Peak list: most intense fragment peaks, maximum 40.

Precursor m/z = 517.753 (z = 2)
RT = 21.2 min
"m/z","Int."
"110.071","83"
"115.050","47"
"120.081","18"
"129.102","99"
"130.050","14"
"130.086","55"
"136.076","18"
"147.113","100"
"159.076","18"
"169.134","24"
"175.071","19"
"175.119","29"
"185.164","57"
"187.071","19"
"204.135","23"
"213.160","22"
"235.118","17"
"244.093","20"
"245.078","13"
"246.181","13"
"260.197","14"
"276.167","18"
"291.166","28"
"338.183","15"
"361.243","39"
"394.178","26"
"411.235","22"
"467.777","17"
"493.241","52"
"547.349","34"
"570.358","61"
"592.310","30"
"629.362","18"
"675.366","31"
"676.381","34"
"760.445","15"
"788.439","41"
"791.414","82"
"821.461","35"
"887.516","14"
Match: GGEDESVTLK (prob. 0.99)
PTMs: none
Monoisotopic mass: 1033.4928 Da
Cleavages seen: 7 of 9
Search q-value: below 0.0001
Source protein: Rho GTPase-activating protein 26 (Arhgap26, Q6ZQ82)
Precursor neutral mass: 1033.491 Da
Residues the ladder does not order: S6-V7
Peak assignments:
147.113	y1
260.197	y2
361.243	y3
547.349	y5
676.381	y6
791.414	y7
115.050	b2
244.093	b3
129.102	y1-18
130.086	y1-17

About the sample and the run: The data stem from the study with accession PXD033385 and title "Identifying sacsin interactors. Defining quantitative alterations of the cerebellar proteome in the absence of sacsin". Species in the dataset: Homo sapiens and Mus musculus. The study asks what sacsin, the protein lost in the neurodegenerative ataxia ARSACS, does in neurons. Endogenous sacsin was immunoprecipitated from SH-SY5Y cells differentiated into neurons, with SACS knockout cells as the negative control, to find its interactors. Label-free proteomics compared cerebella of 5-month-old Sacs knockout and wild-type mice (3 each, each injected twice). Recorded for this sample: strain: C57BL/6; material: cerebellum; genotype: wild type; extract: whole tissue lysate (8 M urea); method: Orbitrap Exploris 480. Protease: trypsin. MS/MS fragmentation: HCD.